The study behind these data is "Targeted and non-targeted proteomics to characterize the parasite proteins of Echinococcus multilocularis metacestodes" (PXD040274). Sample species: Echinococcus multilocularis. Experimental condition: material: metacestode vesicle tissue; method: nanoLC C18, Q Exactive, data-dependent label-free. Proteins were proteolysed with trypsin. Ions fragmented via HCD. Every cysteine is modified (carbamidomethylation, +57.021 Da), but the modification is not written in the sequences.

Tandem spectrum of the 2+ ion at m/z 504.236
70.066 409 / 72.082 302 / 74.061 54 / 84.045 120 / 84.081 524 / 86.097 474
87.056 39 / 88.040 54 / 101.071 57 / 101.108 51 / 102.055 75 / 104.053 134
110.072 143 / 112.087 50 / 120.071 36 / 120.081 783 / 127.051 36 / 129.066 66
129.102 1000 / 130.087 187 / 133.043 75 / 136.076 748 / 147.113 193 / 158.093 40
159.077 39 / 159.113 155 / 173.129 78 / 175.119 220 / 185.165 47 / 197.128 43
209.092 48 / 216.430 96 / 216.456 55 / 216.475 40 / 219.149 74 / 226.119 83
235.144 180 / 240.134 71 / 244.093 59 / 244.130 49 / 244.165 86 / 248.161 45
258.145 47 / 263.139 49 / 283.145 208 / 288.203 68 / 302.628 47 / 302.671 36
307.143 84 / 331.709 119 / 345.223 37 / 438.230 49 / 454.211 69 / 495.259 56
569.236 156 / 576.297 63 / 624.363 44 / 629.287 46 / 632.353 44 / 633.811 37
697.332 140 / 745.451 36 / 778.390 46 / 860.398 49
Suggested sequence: FYKDFCK - confident
Monoisotopic mass: 1006.4582 Da | Species: Echinococcus multilocularis | Measured neutral mass: 1006.457 Da | Order not shown by the fragments: none
What each peak is:
84.081  imm K-NH3
88.040  imm D
101.108  imm K
120.081  imm F
129.102  y1-H2O
130.087  y1-NH3
133.043  imm C(cam)
136.076  imm Y
147.113  y1
283.145  a2
307.143  y2
454.211  y3
569.236  y4
697.332  y5
860.398  y6